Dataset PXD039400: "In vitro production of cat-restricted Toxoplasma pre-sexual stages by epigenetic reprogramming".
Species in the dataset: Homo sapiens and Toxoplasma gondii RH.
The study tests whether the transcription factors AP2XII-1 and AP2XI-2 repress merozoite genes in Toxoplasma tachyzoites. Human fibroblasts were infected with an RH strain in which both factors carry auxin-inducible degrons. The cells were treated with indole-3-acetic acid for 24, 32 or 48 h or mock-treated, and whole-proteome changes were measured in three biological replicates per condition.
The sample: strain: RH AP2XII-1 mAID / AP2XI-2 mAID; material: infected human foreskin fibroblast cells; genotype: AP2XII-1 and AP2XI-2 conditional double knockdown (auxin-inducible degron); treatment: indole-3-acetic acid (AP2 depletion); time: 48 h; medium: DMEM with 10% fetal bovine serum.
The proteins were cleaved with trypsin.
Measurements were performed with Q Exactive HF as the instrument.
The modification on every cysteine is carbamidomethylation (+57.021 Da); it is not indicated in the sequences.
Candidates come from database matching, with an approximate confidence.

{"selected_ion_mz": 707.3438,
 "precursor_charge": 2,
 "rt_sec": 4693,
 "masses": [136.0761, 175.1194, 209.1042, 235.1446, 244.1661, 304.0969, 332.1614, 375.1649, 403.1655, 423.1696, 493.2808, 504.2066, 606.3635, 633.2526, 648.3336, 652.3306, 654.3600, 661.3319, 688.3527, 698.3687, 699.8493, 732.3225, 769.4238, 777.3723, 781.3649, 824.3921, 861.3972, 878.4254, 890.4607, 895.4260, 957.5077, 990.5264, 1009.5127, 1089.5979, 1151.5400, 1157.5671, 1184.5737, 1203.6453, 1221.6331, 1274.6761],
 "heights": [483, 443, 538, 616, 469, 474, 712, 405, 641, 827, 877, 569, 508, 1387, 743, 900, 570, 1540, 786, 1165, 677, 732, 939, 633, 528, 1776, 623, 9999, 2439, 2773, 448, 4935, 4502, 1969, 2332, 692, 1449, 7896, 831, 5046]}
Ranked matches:
1. VYCLPENYEVK [99%]
Theoretical neutral mass: 1412.6646 Da | Precursor mass error: +6.0 ppm | Protein's organism: Toxoplasma gondii | Neutral mass: 1412.673 Da | Order not shown by the fragments: V1-Y2, N7-K11
Matched peaks: {"878.4254": "y7", "1151.5400": "y9", "633.2526": "int. PENYE", "652.3306": "y5", "423.1696": "b3", "732.3225": "int. PENYEV", "861.3972": "y7-NH3", "235.1446": "a2", "504.2066": "int. PENY", "781.3649": "y6", "136.0761": "Imm-Y"}